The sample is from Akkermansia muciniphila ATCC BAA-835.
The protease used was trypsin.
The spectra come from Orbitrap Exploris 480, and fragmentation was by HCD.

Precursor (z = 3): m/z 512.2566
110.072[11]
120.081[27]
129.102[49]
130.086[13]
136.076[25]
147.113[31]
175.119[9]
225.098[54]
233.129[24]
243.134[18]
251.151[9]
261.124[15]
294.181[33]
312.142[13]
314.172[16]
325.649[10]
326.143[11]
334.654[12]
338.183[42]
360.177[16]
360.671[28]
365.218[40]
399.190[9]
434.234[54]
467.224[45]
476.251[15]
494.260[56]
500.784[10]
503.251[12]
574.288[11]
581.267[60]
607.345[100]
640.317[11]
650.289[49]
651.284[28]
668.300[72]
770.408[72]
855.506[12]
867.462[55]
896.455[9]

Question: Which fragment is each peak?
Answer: y1 +K = 147.113; y2 +F = 294.181; y3 +A = 365.218; y4 +E = 494.260; y5 +L = 607.345; y6 +Y = 770.408; y7 +P = 867.462; y7 2+ = 434.234; b2 +SH = 225.098; b3 +L = 338.183; b4 +E = 467.224; b5 +N = 581.267; b6 +S = 668.300; b6 2+ = 334.654; y1-H2O = 129.102; y1-NH3 = 130.086; y4-H2O = 476.251; b6-H2O = 650.289; b6-H2O 2+ = 325.649; b6-NH3 2+ = 326.143; internal PY-CO = 233.129; internal LE = 243.134; internal HL = 251.151; internal PY = 261.124; internal LEA = 314.172; internal PYLE = 503.251; internal PYLEA = 574.288; immonium H = 110.072; immonium F = 120.081; immonium Y = 136.076

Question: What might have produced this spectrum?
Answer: SHLENSPYLEAFK (prob. 99%)

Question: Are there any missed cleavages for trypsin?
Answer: The peptide contains none.

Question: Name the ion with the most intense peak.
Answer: The peak at m/z 607.345 is y5: the last 5 residues (LEAFK), charge 1+.

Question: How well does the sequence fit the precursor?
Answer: The expected m/z is 512.2561, making the error +1.0 ppm.

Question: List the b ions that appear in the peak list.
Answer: b2, b3, b4, b5 and b6.